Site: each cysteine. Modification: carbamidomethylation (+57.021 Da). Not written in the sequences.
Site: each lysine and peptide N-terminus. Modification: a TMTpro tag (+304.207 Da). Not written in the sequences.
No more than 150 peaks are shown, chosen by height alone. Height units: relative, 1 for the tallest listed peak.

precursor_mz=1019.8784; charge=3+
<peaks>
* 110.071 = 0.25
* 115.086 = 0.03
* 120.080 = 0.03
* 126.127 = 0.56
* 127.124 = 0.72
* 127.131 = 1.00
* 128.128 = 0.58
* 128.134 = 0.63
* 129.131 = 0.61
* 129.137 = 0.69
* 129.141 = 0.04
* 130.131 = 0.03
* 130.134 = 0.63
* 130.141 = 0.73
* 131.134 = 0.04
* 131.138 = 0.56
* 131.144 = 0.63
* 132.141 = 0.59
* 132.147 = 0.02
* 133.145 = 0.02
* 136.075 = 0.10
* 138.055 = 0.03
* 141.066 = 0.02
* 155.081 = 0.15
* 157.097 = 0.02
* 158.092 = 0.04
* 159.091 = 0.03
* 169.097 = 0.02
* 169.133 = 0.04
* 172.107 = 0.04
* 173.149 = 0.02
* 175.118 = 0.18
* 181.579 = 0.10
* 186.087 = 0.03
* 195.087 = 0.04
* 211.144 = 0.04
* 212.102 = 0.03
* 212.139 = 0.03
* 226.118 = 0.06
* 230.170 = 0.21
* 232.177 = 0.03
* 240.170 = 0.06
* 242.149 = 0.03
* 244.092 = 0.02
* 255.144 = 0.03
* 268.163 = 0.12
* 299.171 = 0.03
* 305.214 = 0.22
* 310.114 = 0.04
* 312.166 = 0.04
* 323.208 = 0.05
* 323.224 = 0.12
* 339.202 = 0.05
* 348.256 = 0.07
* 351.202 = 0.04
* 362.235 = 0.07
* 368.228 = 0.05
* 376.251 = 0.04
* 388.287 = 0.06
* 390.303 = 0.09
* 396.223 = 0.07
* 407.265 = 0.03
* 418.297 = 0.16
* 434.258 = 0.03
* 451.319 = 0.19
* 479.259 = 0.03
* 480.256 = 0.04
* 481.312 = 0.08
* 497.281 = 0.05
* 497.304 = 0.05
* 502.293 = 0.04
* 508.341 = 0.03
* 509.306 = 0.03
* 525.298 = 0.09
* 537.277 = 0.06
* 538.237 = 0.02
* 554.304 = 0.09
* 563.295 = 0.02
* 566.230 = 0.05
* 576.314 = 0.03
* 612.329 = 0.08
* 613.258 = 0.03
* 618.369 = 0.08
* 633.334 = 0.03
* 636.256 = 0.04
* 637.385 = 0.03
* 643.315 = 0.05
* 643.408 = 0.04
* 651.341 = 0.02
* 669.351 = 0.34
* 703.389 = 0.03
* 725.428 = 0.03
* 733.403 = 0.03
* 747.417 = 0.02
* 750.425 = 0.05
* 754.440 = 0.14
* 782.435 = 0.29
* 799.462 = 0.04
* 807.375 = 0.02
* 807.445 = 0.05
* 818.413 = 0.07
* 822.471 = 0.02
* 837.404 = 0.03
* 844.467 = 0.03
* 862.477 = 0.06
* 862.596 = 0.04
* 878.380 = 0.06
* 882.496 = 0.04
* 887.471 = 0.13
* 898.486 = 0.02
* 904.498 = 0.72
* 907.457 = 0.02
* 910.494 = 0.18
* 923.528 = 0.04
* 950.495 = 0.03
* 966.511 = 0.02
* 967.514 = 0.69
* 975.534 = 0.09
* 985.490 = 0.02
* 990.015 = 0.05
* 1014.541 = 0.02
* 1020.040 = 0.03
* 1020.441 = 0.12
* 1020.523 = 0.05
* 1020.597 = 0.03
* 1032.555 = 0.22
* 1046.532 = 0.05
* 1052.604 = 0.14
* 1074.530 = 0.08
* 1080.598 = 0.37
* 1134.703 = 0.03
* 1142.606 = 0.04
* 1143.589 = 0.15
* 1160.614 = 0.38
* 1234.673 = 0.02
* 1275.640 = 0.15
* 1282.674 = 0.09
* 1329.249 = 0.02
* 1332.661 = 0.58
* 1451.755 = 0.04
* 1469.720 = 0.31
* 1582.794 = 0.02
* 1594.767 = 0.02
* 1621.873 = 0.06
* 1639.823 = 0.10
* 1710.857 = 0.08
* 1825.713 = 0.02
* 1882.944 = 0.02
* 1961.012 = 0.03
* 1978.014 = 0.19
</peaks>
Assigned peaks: y1 = 175.118, y5 = 497.281, y6 = 554.304, y8 = 750.425, y9 = 807.445, y10 = 904.498, y11 = 975.534, y12 = 1032.555, y13 = 1160.614, y14 = 1275.640, y15 = 1332.661, y16 = 1469.720, y17 = 1582.794, y18 = 1639.823, y19 = 1710.857, y22 = 1978.014, b1 = 362.235, b2 = 525.298, b3 = 612.329, b4 = 669.351, b5 = 782.435, b6 = 910.494, b7 = 967.514, b8 = 1080.598, b10 = 1234.673, y1-NH3 = 158.092, y2-NH3 = 255.144, y3-NH3 = 312.166, y5-NH3 = 480.256, y6-NH3 = 537.277, y8-NH3 = 733.403, y10-NH3 = 887.471, y13-NH3 = 1143.589, b4-H2O = 651.341, b7-NH3 = 950.495, a2 = 497.304, a5 = 754.440, a6 = 882.496, a8 = 1052.604, internal-PG = 155.081, internal-VG = 157.097, internal-AP = 169.097, internal-QG = 186.087, internal-HG = 195.087, internal-LP = 211.144, internal-GAP = 226.118, internal-LQ = 242.149, internal-DQ = 244.092, internal-GLP = 268.163, internal-GLQ = 299.171, internal-HGD = 310.114, internal-PGLA = 339.202, internal-PGPV = 351.202, internal-QGLP = 396.223, internal-PVGPAG = 479.259, internal-PGLAGL = 509.306, imm. H = 110.071, imm. Y = 136.075, tag ion = 305.214, reporter = 126.127, reporter = 127.124, reporter = 127.131, reporter = 128.128, reporter = 128.134, reporter = 129.131, reporter = 129.137, reporter = 129.141, reporter = 130.131, reporter = 130.134, reporter = 130.141, reporter = 131.134, reporter = 131.138, reporter = 131.144, reporter = 132.141, reporter = 132.147, reporter = 133.145
Peptide: GYSGLQGLPGLAGLHGDQGAPGPVGPAGPR
Match probability: 0.99
Mods: only the fixed ones
Matched intensity: 82%
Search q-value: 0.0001
Taxon: Mus musculus
Neutral mass: 3056.613 Da
Stretches of unproven order: P9-G10, P23-V24, P26-P29

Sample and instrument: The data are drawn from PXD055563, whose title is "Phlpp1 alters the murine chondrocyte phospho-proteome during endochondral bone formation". Taxon: Mus musculus. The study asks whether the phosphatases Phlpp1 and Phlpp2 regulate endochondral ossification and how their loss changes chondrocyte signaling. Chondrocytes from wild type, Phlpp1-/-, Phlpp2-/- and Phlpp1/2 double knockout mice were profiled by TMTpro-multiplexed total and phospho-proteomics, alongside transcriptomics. Experimental condition: material: chondrocytes; extract: total protein (unenriched); fraction: 10. Peptides were produced with trypsin as the protease. What were the spectra measured on? Orbitrap Fusion Lumos.